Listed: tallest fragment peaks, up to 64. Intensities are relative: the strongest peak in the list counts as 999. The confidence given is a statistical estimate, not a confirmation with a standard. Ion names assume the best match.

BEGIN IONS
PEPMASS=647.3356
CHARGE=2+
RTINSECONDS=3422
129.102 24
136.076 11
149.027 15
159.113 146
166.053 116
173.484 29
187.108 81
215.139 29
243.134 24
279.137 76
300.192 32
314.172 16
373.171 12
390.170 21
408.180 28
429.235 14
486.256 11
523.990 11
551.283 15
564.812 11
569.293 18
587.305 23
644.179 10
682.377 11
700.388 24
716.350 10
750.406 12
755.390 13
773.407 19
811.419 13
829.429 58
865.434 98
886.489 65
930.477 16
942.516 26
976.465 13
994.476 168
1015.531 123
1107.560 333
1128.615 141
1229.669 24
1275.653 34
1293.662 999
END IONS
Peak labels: y(1) +M(+15.99) 166.053, y(2) +L 279.137, y(3) +E 408.180, y(6) +KTI 750.406, y(7) +D 865.434, y(8) +E 994.476, y(9) +I 1107.560, b(2) +SV 187.108, b(3) +I 300.192, b(4) +E 429.235, b(7) +DKT 773.407, b(8) +I 886.489, b(9) +E 1015.531, b(10) +L 1128.615, b(10) 2+ 564.812, y(2)-CH4SO 215.139, y(3)-H2O 390.170, y(8)-CH4SO 930.477, y(8)-H2O 976.465, b(7)-H2O 755.390, a(2) 159.113, p 1293.662, IE internal 243.134, EDK internal 373.171, IEDK internal 486.256
Assignment: SVIEDKTIELM(+15.99)
Match confidence: 0.99
Modifications: oxidation on M11
Molecular formula: C55H96N12O21S
Precursor error: +2.5 ppm
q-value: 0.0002
Source protein: F-box/WD repeat-containing protein 11 (FBXW11, Q9UKB1)
Position in protein: 5-15
Precursor neutral mass: 1292.657 Da

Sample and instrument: The biological material was derived from Homo sapiens. Experimental condition: run type: fraction series; strain: SK-N-MC expressing HLA-A*02:01; material: cells; health: Ewing sarcoma; treatment: untreated; extract: HLA class I peptides (bb7.2 immunoprecipitation); fraction: 4. Keep in mind that nobody digested this sample with a protease before measuring it. Spectra from Orbitrap Fusion.